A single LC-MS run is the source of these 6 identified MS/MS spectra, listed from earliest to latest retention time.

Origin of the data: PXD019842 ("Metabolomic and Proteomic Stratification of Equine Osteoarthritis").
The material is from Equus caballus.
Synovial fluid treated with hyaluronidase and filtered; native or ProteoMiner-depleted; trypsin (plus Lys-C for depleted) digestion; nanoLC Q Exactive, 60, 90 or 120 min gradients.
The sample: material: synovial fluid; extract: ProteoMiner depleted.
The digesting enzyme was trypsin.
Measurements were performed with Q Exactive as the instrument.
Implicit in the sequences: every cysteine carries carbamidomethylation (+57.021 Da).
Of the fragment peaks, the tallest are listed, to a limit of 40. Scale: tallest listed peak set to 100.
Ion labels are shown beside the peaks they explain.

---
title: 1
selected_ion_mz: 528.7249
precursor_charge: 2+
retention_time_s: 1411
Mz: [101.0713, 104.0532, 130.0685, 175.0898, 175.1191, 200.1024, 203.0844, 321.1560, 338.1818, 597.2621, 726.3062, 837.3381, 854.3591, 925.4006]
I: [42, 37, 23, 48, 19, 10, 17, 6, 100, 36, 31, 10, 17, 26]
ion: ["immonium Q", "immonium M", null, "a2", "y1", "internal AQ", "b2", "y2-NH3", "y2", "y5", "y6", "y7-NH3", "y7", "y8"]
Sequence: MAQESGDYR
Reliability: almost certain
Elemental formula: C42H65N13O17S
Precursor error: +1.0 ppm
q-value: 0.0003
Source protein: C4a anaphylatoxin (LOC100059239, A0A9L0R7H5)

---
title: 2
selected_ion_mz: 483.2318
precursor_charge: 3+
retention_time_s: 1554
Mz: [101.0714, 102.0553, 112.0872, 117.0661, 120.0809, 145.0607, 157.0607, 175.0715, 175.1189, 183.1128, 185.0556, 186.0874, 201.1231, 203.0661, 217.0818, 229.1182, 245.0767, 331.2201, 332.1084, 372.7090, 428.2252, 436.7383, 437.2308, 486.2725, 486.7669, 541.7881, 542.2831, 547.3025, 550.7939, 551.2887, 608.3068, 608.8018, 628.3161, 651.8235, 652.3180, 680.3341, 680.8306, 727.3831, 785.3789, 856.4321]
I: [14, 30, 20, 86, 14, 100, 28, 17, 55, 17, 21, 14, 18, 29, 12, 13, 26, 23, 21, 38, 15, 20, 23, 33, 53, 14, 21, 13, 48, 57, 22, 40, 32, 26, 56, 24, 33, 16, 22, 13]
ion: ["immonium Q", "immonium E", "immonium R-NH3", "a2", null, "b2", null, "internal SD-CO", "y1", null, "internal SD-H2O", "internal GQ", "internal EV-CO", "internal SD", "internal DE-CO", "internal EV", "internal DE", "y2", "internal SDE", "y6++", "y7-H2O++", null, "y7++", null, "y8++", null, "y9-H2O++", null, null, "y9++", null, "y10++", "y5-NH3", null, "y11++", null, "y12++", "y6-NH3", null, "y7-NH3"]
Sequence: SGSDEVQ[Deamidated]VGQERR
Reliability: almost certain
Elemental formula: C56H94N20O25
Precursor error: +2.5 ppm
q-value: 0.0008
Source protein: Complement C3 (C3, A0A9L0RG95)

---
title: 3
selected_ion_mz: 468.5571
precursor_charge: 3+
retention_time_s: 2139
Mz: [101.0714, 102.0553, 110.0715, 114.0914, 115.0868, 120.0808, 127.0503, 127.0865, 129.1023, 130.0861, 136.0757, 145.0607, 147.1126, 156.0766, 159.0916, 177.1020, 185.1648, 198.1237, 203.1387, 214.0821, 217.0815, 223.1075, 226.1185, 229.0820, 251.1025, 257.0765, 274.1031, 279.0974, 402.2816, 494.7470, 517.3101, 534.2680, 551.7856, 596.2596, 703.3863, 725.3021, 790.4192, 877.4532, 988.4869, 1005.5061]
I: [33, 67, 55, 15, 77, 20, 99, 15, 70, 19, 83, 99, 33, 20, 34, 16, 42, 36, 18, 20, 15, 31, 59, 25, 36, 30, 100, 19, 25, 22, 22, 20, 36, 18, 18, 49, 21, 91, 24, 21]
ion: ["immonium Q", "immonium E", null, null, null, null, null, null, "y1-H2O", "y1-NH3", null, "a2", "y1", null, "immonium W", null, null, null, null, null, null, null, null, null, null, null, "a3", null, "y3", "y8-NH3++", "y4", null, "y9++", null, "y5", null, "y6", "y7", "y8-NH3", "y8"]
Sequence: GDEPQSSWDRVK
Reliability: almost certain
Elemental formula: C59H90N18O22
Precursor error: +1.3 ppm
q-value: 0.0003
Source protein: Apolipoprotein A-I (APOA1, A0A9L0RR06)

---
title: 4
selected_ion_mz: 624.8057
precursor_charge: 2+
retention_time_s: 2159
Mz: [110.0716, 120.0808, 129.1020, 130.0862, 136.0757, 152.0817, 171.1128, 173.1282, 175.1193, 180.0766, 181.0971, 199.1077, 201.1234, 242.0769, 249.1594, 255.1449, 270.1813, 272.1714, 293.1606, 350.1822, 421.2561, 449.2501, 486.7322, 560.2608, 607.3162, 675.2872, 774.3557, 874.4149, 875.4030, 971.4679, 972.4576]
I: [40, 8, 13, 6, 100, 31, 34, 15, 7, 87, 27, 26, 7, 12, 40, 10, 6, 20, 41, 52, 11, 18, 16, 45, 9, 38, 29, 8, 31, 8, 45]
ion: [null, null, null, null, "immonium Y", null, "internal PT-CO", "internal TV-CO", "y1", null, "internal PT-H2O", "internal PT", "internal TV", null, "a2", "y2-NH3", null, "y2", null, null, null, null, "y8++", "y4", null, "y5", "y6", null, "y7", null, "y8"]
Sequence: IYPTVN[Deamidated]CQPR
Reliability: almost certain
Elemental formula: C54H85N15O17S
Precursor error: -0.0 ppm
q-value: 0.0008
Source protein: Thiol proteinase inhibitor (KNG1, A0A5F5PUE2)

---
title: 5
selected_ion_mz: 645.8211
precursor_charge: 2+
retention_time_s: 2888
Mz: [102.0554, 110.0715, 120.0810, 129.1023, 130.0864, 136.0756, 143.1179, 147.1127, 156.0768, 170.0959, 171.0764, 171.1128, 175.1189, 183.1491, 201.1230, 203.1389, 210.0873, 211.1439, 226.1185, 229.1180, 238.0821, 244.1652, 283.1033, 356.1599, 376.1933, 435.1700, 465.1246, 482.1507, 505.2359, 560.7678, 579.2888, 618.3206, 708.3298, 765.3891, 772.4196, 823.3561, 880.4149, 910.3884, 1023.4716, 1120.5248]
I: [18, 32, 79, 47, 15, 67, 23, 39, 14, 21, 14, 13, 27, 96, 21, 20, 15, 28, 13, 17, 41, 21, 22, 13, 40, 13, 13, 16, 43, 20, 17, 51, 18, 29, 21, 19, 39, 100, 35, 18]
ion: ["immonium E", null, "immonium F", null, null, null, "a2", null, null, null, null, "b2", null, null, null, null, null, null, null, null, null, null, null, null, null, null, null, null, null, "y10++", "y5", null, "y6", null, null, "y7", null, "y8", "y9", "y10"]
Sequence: VAPLSDEFREGA
Reliability: almost certain
Elemental formula: C56H87N15O20
Precursor error: +1.9 ppm
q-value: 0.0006
Source protein: Apolipoprotein A-I (APOA1, A0A3Q2KK07)

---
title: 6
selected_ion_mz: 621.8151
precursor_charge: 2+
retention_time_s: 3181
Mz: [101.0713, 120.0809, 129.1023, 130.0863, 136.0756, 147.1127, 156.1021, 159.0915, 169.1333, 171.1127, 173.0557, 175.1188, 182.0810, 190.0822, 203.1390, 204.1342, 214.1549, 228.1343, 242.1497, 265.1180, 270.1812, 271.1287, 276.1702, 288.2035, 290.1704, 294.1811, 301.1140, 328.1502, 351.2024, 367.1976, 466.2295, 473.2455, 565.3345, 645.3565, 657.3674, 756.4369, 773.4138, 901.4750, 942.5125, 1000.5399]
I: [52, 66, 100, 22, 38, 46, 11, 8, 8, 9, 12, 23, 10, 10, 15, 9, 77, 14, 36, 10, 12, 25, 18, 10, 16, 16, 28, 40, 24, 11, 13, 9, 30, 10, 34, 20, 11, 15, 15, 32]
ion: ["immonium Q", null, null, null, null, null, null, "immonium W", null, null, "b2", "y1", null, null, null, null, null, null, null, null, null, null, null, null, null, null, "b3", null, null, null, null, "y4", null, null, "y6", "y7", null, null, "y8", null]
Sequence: N[Deamidated]GQWVALNPSR
Reliability: highly likely
Elemental formula: C54H83N17O17
Precursor error: +0.3 ppm
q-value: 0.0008
Source protein: Complement factor H (CFH, F7E3H8)